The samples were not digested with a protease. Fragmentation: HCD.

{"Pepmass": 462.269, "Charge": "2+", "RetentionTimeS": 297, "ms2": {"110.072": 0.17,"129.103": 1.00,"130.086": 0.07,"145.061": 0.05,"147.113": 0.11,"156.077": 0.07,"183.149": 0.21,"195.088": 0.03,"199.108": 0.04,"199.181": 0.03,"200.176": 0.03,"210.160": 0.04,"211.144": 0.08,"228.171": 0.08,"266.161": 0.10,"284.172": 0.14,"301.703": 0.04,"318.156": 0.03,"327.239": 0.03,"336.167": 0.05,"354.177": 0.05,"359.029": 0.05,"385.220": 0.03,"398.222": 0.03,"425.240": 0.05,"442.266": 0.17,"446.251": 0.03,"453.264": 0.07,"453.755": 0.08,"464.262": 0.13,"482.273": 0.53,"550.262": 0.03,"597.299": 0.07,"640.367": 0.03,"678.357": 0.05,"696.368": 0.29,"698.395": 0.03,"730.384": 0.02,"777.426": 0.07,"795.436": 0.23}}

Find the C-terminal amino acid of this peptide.
Lysine, K.

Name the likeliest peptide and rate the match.
* KVVDPTHK - 99%

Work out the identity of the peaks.
imm. H at 110.072, y1-H2O+ at 129.103, y1-NH3+ at 130.086, y1+ at 147.113, internal-PT at 199.108, a2+ at 200.176, b2-H2O+ at 210.160, b2-NH3+ at 211.144, b2+ at 228.171, y2-H2O+ at 266.161, y2+ at 284.172, internal-PTH-H2O at 318.156, b3+ at 327.239, internal-PTH at 336.167, y3+ at 385.220, y7++ at 398.222, b4-NH3+ at 425.240, b4+ at 442.266, prec-H2O++ at 453.264, prec-NH3++ at 453.755, y4-H2O+ at 464.262, y4+ at 482.273, y5+ at 597.299, b6+ at 640.367, y6-H2O+ at 678.357, y6+ at 696.368, b7+ at 777.426, y7+ at 795.436

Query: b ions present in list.
b2, b3, b4, b6 and b7.

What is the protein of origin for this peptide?
Alpha-1-antitrypsin 1-1 (Serpina1a, P07758), residues 406 to 413; number of other genes with the same peptide: 3.

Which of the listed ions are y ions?
y1, y2, y3, y4, y5, y6 and y7.